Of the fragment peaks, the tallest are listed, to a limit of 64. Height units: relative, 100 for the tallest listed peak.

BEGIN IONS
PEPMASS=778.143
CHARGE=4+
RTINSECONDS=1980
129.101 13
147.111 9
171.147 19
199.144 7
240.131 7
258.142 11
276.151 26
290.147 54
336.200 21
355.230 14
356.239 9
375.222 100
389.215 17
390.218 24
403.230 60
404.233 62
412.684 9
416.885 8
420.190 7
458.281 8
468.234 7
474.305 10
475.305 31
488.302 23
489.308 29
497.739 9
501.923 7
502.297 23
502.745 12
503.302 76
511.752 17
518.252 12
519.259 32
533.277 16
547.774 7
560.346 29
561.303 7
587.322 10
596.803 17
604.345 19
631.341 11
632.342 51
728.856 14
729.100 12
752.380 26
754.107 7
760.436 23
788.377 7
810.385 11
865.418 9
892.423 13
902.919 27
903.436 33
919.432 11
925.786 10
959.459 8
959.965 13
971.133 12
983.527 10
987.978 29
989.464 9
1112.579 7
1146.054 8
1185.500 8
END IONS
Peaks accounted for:
983.53 y9
416.89 y11+++ +HQ
752.38 y14++ +GPT
501.92 y14+++
902.92 y17++ +GED
959.46 y18++ +L
987.98 y19++ +G
892.42 y25+++
971.13 y27+++ +HV
199.14 b2 +VV
336.20 b3 +H
468.23 b8++
511.75 b9++ +S
596.80 b11++ +IG
547.77 y10-NH3++
865.42 y16-H2O++
502.75 b9-H2O++
171.15 a2
240.13 int. SIG-H2O
258.14 int. SIG
959.97 y18++ iso1
Best match: VVHVFTHDSIGLGEDGPTHQSIEHAASLR (probable, 90%)
Chemical formula: C135H209N41O44; Calculated monoisotopic mass: 3108.5377 Da; Matched intensity: 23%; Bonds covered: 11 of 28; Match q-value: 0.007; Precursor neutral mass: 3108.543 Da; Stretches of unproven order: F5-D8, G13-D15, G16-T18, H19-Q20, S21-R29

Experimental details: The digestion used trypsin. The mass spectrometer used was Orbitrap Exploris 480, with HCD as the fragmentation method.